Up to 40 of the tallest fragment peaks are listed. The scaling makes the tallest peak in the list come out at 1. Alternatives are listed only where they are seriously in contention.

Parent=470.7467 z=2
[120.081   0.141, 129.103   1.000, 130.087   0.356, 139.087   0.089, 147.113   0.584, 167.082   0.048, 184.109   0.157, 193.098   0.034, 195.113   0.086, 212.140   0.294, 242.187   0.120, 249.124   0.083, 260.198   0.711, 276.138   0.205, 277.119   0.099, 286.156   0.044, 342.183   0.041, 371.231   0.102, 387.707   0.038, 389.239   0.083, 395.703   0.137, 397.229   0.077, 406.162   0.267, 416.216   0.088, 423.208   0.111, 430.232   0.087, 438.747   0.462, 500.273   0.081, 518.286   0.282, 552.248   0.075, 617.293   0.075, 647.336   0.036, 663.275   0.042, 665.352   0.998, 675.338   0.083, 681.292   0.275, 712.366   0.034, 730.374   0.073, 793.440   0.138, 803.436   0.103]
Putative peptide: M(+15.99)KFEELK
Posterior probability: 99%
Modifications: oxidation on M1
Elemental formula: C42H69N9O13S
Monoisotopic mass: 939.4736 Da
Species: Homo sapiens
Residues the ladder does not order: none
Ions assigned: F immonium 120.08; y1-H2O 129.10; y1-NH3 130.09; y1 147.11; b2-CH4SO 212.14; y2-H2O 242.19; internal FE-CO 249.12; y2 260.20; b2 276.14; internal FE 277.12; y3-H2O 371.23; y3 389.24; y6²⁺ 397.23; internal FEE 406.16; b3 423.21; parent-CH4SO²⁺ 438.75; y4-H2O 500.27; y4 518.29; b4 552.25; b5-CH4SO 617.29; y5-H2O 647.34; b5-H2O 663.28; y5 665.35; b5 681.29; y6 793.44

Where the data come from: The biological source of the sample is Homo sapiens. Proteolysis was carried out with trypsin. The spectra were recorded with HCD fragmentation.